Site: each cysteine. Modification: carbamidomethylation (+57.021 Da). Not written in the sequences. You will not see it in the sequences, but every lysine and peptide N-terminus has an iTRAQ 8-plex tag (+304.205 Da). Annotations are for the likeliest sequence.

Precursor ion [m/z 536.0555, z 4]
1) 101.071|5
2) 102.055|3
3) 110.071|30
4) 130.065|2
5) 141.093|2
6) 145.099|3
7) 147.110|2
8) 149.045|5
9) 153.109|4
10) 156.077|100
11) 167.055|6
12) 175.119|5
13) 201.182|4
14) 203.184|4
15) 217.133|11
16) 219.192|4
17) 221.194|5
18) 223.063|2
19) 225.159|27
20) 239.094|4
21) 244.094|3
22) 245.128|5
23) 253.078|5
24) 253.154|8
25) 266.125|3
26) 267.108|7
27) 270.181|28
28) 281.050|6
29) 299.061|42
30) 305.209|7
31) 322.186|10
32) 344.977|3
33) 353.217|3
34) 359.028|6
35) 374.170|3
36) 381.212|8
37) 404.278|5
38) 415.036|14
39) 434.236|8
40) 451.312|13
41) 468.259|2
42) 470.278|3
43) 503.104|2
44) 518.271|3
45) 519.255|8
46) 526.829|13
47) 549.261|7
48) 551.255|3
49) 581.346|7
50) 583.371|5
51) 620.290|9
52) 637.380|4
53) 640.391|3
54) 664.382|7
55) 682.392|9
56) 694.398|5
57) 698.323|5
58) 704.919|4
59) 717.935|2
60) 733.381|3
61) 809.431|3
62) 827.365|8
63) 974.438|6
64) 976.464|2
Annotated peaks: 175.12: y1+ +R | 434.24: y4+ +SAT | 549.26: y5+ +D | 620.29: y6+ +A | 733.38: y7+ +L | 976.46: y9+ +NE | 404.28: b1+ +V | 526.83: b4++ +TDK | 583.37: b5++ +I | 640.39: b6++ +N | 704.92: b7++ +E | 266.13: y5-H2O++ | 102.06: imm. E | 305.21: whole tag
Top candidate: VTDKINELADSATR
Certainty: 0.90
Modifications: only the fixed ones
Calculated mass: 2140.1949 Da
Bonds covered: 9 of 13
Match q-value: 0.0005

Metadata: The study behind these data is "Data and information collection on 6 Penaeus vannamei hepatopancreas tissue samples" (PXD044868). The sample originates from Penaeus vannamei. Experimental condition: material: hepatopancreas; treatment: white spot syndrome virus infection; time: 12 h post infection. The digesting enzyme was trypsin. The data come from Q Exactive HF.